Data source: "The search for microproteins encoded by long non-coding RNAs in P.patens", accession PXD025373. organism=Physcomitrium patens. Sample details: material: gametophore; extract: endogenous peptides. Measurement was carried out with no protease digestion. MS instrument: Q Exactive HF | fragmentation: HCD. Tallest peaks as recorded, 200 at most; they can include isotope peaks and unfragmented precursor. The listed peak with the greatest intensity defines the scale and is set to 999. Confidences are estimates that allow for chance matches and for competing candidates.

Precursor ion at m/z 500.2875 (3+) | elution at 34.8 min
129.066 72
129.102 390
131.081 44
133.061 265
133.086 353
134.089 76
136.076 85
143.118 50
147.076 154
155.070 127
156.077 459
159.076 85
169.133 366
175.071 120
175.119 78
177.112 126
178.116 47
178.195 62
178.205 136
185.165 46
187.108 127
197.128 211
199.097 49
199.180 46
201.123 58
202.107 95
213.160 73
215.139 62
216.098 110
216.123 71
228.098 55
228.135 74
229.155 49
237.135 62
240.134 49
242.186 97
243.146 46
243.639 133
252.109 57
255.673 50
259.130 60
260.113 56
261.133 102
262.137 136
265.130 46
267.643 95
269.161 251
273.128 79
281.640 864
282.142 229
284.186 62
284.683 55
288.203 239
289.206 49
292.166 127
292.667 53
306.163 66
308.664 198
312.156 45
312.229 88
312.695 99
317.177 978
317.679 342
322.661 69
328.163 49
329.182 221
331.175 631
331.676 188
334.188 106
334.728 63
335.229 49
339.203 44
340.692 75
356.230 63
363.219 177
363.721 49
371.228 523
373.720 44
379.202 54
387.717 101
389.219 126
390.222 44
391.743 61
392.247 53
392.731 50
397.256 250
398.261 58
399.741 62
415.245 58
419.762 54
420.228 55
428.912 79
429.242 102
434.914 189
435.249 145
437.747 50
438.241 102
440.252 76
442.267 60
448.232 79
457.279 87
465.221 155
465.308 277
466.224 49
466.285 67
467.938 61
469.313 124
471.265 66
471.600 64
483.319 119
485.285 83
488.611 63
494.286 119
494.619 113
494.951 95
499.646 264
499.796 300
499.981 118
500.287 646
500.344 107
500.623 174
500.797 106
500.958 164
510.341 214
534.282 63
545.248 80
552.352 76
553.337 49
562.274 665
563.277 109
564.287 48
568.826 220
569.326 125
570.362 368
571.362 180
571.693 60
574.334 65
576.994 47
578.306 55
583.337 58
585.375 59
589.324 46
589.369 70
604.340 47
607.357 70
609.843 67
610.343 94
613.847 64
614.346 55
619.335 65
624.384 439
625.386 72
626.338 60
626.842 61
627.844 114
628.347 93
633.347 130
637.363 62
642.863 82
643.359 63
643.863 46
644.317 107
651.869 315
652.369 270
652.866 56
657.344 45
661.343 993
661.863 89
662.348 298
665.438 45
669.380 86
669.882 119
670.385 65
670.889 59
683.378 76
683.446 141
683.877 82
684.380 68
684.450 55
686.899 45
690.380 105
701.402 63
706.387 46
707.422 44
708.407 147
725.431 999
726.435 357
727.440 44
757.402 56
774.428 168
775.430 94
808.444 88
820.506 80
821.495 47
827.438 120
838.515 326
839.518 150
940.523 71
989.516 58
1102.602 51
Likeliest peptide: PVHNNVLTNLKIH [99%]
Molecular formula: C67H111N21O18 | Monoisotopic mass: 1497.8416 Da | Explained intensity: 53% | Backbone bonds with an ion: 12 of 12 | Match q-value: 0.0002 | Neutral mass: 1497.841 Da | Residues whose order the peaks leave open: none
Peak assignments: 156.077 y1, 169.133 a2, 185.165 int. VL-CO, 197.128 b2, 213.160 int. VL, 215.139 int. LT, 216.098 int. TN, 228.135 int. NL, 237.135 int. VH, 242.186 int. LK, 252.109 int. HN, 255.673 y4++, 269.161 y2, 273.128 b5-NH3++, 281.640 b5++, 282.142 b5++ isotope, 312.695 y5++, 322.661 b6-NH3++, 328.163 int. NNV, 329.182 int. LTN, 331.175 b6++, 331.676 b6++ isotope, 334.188 b3, 356.230 int. NLK, 363.219 y6++, 363.721 y6++ isotope, 379.202 b7-NH3++, 387.717 b7++, 397.256 y3, 398.261 y3 isotope, 419.762 y7++, 434.914 y11+++, 435.249 y11+++ isotope, 438.241 b8++, 442.267 int. LTNL, 448.232 b4, 457.279 int. TNLK, 465.221 int. VHNN, 466.224 int. VHNN isotope, 467.938 y12+++, 469.313 int. NLKI, 494.286 prec-H2O+++, 494.619 prec-H2O+++ isotope, 494.951 prec-H2O+++ 2nd isotope, 500.287 prec+++, 500.623 prec+++ isotope, 500.958 prec+++ 2nd isotope, 510.341 y4, 534.282 a5, 545.248 b5-NH3, 562.274 b5, 563.277 b5 isotope, 574.334 y10-H2O++, 583.337 y10++, 607.357 y5-NH3, 624.384 y5, 625.386 y5 isotope, 633.347 a6, 642.863 y11-H2O++, 643.359 y11-H2O++ isotope, 643.863 y11-H2O++ 2nd isotope, 644.317 b6-NH3, 651.869 y11++, 652.369 y11++ isotope, 652.866 y11++ 2nd isotope, 661.343 b6, 662.348 b6 isotope, 701.402 y12++, 707.422 y6-H2O, 708.407 y6-NH3, 725.431 y6, 726.435 y6 isotope, 727.440 y6 2nd isotope, 757.402 b7-NH3, 774.428 b7, 775.430 b7 isotope, 820.506 y7-H2O, 821.495 y7-NH3, 838.515 y7, 839.518 y7 isotope, 989.516 b9, 1102.602 b10